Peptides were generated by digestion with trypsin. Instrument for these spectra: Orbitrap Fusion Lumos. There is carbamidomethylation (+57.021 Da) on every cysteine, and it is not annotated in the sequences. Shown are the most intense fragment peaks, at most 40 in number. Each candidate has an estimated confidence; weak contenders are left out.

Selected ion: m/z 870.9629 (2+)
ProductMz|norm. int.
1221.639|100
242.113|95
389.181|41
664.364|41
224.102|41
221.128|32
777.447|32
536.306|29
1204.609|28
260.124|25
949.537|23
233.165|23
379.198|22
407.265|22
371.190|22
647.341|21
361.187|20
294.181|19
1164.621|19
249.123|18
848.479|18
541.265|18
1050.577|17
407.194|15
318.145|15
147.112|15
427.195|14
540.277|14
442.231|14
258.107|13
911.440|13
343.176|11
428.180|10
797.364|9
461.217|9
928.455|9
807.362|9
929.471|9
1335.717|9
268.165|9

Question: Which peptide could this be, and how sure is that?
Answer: ASTFIGNTTAIQELFK
P(correct): 99%
Competing matches: nothing close

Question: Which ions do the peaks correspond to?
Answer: y11 = 1221.639, b3-H2O = 242.113, b4-H2O = 389.181, y5 = 664.364, TF-CO internal = 221.128, y6 = 777.447, y4 = 536.306, y11-NH3 = 1204.609, b3 = 260.124, y8 = 949.537, a4 = 379.198, y3 = 407.265, IQE internal = 371.190, y5-NH3 = 647.341, y2 = 294.181, y10 = 1164.621, TF internal = 249.123, y7 = 848.479, y9 = 1050.577, b4 = 407.194, y1 = 147.112, AIQE internal = 442.231, QE internal = 258.107

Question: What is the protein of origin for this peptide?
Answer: Tubulin beta chain (g.28965, A0A1B6FQ04, Cuerna arida), residues 364 to 379.

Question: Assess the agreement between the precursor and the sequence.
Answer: The m/z calculates to 870.9620, so the error is +1.1 ppm.

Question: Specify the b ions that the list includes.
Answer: b3 and b4.

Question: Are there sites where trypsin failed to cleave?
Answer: No, none.